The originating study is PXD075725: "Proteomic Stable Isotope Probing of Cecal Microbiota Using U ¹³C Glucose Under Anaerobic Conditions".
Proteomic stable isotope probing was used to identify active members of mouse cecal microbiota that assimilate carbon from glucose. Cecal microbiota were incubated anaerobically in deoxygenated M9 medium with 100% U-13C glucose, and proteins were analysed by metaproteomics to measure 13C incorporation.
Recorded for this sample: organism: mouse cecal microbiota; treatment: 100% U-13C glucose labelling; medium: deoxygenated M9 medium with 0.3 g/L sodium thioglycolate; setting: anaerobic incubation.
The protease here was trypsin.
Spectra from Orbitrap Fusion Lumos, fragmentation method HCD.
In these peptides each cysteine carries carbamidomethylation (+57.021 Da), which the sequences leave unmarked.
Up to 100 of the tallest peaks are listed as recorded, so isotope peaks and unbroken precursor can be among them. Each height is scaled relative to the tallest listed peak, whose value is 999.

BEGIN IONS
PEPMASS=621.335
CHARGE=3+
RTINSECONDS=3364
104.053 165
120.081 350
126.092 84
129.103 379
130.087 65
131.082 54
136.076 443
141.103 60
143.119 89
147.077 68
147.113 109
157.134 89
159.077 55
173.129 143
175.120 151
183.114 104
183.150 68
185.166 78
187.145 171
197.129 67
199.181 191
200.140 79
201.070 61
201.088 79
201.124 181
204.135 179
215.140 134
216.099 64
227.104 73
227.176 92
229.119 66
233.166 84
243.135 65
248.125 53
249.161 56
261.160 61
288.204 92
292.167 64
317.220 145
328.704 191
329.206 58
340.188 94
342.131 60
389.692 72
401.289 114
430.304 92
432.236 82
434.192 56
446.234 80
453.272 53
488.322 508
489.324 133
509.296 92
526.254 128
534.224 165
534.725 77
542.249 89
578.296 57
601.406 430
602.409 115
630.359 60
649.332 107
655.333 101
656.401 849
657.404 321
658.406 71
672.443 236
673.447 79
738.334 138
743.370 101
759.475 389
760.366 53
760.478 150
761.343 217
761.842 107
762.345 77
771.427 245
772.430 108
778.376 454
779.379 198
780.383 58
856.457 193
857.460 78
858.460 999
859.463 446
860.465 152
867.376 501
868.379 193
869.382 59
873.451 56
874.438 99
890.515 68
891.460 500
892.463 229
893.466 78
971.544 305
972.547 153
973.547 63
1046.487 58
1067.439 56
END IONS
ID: YKNTAAELLSDPELLGK
Conf.: firm
PTMs: none
Elemental formula: C83H136N20O28
Calculated mass: 1860.9833 Da
Bond coverage: 12 of 16
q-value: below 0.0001
Observed mass: 1860.983 Da
Residues the ladder does not order: Y1-K2, N3-A5, P12-E13
Peak assignments: 147.11 y1, 204.14 y2, 317.22 y3, 430.30 y4, 656.40 y6, 328.70 y6(2+), 771.43 y7, 858.46 y8, 971.54 y9, 292.17 b2, 578.30 b5, 649.33 b6, 778.38 b7, 389.69 b7(2+), 891.46 b8, 446.23 b8(2+), 129.10 y1-18, 130.09 y1-17, 760.37 b7-18, 761.34 b7-17, 873.45 b8-18, 874.44 b8-17, 173.13 internal LS-28, 183.11 internal LS-18, 199.18 internal LL-28, 201.09 internal AE, 201.12 internal LS, 215.14 internal EL-28, 216.10 internal NT, 227.10 internal PE, 227.18 internal LL, 243.14 internal EL, 340.19 internal PEL, 342.13 internal DPE, 453.27 internal PELL, 136.08 imm Y, 329.21 y6(2+) 13C, 657.40 y6 13C, 658.41 y6 13C2, 762.35 b7-17 13C, 772.43 y7 13C, 779.38 b7 13C, 780.38 b7 13C2, 859.46 y8 13C, 860.47 y8 13C2, 892.46 b8 13C, 893.47 b8 13C2, 972.55 y9 13C, 973.55 y9 13C2